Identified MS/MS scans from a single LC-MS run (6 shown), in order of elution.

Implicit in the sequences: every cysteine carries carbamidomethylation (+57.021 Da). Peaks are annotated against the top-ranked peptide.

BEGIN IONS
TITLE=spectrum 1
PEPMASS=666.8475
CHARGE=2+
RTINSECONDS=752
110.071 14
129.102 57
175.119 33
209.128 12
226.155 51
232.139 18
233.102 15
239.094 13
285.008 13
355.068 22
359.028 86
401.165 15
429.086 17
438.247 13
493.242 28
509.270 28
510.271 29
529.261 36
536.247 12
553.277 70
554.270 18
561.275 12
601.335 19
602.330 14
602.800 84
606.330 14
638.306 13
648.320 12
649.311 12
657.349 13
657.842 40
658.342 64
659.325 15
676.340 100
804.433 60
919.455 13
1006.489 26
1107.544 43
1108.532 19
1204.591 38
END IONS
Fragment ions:
175.119: y1
676.340: y6
804.433: y7
919.455: y8
1006.489: y9
1107.544: y10
554.270: y10++
1204.591: y11
602.800: y11++
226.155: b2
529.261: b5
657.349: b6
561.275: y5-H2O
209.128: b2-NH3
657.842: prec-H2O++
658.342: prec-NH3++
401.165: internal PTSD
Best candidate: KPTSDKPGSPYR
Probability: 0.99

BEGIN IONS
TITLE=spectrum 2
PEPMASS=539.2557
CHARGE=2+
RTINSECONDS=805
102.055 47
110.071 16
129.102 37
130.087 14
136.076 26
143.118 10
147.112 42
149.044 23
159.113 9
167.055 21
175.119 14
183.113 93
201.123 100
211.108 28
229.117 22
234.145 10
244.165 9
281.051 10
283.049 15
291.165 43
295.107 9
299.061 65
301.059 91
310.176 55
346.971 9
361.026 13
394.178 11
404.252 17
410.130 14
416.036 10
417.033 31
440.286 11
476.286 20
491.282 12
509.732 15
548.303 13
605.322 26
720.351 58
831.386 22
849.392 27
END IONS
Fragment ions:
147.112: y1
234.145: y2
291.165: y3
404.252: y4
491.282: y5
548.303: y6
605.322: y7
720.351: y8
849.392: y9
229.117: b2
129.102: y1-H2O
130.087: y1-NH3
831.386: y9-H2O
211.108: b2-H2O
102.055: a1
201.123: a2
Best candidate: EVEN(deam)GGSLGSK
Probability: 0.99

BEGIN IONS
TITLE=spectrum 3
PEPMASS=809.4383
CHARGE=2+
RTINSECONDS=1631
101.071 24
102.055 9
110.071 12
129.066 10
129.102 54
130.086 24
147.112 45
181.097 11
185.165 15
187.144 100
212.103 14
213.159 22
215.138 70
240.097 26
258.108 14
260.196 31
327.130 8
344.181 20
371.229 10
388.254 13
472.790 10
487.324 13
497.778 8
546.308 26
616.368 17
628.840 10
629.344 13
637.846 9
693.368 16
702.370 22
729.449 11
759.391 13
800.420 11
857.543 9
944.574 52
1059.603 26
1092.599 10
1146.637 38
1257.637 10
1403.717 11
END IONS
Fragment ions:
147.112: y1
260.196: y2
388.254: y3
487.324: y4
616.368: y5
729.449: y6
857.543: y7
944.574: y8
472.790: y8++
1059.603: y9
1146.637: y10
637.846: y11++
702.370: y12++
215.138: b2
344.181: b3
129.102: y1-H2O
130.086: y1-NH3
371.229: y3-NH3
628.840: y11-H2O++
693.368: y12-H2O++
187.144: a2
240.097: internal EQ-H2O
258.108: internal EQ
101.071: imm Q
102.055: imm E
629.344: y11-H2O++ M+1
Best candidate: TLEQSN(deam)SKLEVQIK
Probability: 0.99

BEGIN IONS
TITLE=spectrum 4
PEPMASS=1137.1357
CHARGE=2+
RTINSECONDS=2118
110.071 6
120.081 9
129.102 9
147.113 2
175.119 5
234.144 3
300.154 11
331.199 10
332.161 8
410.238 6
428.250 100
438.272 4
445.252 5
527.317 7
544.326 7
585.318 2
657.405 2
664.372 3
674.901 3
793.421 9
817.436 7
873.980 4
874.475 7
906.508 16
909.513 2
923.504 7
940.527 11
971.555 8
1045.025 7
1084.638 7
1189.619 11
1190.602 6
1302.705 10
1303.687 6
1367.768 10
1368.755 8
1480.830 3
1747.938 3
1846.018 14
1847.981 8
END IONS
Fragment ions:
147.113: y1
234.144: y2
331.199: y3
428.250: y4
971.555: y9
1084.638: y10
1367.768: y13
1480.830: y14
527.317: b5
664.372: b6
793.421: b7
906.508: b8
1189.619: b11
1302.705: b12
817.436: b15++
873.980: b16++
1846.018: b17
923.504: b17++
129.102: y1-H2O
410.238: y4-H2O
300.154: internal LEG
445.252: internal LPPH
544.326: internal PPHLV
110.071: imm H
874.475: b16++ M+1
Best candidate: VKLEGHELPADLPPHLVPPSK
Probability: 0.99

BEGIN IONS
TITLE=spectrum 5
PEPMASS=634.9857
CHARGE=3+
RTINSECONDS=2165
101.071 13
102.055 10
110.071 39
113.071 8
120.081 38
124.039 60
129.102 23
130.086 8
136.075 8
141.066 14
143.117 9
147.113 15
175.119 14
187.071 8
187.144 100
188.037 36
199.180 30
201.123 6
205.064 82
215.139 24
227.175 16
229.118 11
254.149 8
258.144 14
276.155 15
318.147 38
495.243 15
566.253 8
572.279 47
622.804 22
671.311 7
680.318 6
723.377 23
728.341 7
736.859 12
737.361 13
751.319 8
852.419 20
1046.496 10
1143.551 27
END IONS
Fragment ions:
175.119: y1
723.377: y6
852.419: y7
495.243: y8++
1046.496: y9
1143.551: y10
572.279: y10++
622.804: y11++
680.318: y12++
736.859: y13++
205.064: b2
318.147: b3
671.311: y12-H2O++
728.341: y13-NH3++
141.066: b2-CH4SO
254.149: b3-CH4SO
199.180: internal LI-CO
201.123: internal ID-CO
227.175: internal LI
229.118: internal ID
102.055: imm E
110.071: imm H
120.081: imm F
737.361: y13++ M+1
Best candidate: GM(ox)LIIDTPGHESFSNLR
Probability: 0.99

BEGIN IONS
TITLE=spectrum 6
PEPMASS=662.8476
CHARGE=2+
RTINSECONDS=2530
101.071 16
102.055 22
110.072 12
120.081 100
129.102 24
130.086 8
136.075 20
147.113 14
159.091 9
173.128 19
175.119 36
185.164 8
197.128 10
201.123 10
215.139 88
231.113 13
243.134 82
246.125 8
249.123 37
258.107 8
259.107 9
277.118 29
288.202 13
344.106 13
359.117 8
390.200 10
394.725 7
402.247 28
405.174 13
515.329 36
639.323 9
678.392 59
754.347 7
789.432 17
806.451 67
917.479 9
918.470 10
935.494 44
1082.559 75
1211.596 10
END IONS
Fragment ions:
175.119: y1
288.202: y2
402.247: y3
515.329: y4
678.392: y5
806.451: y6
935.494: y7
1082.559: y8
1211.596: y9
243.134: b2
390.200: b3
917.479: y7-H2O
918.470: y7-NH3
215.139: a2
249.123: internal EF-CO
258.107: internal EQ
259.107: internal EF-H2O
277.118: internal EF
405.174: internal FEQ
101.071: imm Q
102.055: imm E
120.081: imm F
136.075: imm Y
Best candidate: LEFEQYLNLR
Probability: 0.99

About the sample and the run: The material is from Homo sapiens. Recorded for this sample: run type: fraction series; strain: MHCC97H; material: cells; health: hepatocellular carcinoma; method: Q Exactive, data-dependent LC-MS/MS. How were the ions fragmented? By HCD.